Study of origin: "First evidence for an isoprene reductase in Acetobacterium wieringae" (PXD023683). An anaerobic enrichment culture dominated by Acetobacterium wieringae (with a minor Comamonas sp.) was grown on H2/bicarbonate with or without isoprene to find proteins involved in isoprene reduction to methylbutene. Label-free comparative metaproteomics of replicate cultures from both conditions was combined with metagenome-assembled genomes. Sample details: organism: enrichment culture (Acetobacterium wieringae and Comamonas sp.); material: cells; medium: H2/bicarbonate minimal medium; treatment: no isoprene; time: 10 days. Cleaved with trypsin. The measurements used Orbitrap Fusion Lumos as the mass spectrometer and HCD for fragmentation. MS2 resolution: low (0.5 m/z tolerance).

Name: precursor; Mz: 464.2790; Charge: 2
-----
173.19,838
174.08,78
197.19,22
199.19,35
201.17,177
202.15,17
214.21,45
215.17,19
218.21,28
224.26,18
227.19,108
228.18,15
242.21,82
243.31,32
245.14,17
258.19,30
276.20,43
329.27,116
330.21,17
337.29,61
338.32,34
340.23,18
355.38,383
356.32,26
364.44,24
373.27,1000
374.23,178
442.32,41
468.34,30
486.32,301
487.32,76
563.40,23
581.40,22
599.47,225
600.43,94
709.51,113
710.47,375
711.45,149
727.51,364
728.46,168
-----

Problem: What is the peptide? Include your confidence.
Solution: SLQILPEK, probability 0.99

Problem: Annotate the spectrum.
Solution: 276.20 y2+ | 373.27 y3+ | 486.32 y4+ | 599.47 y5+ | 727.51 y6+ | 364.44 y6++ | 201.17 b2+ | 329.27 b3+ | 442.32 b4+ | 258.19 y2-H2O+ | 468.34 y4-H2O+ | 581.40 y5-H2O+ | 709.51 y6-H2O+ | 710.47 y6-NH3+ | 173.19 a2+ | 374.23 y3+ isotope | 487.32 y4+ isotope | 600.43 y5+ isotope | 711.45 y6-NH3+ isotope | 728.46 y6+ isotope

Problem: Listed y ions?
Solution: y2, y3, y4, y5 and y6.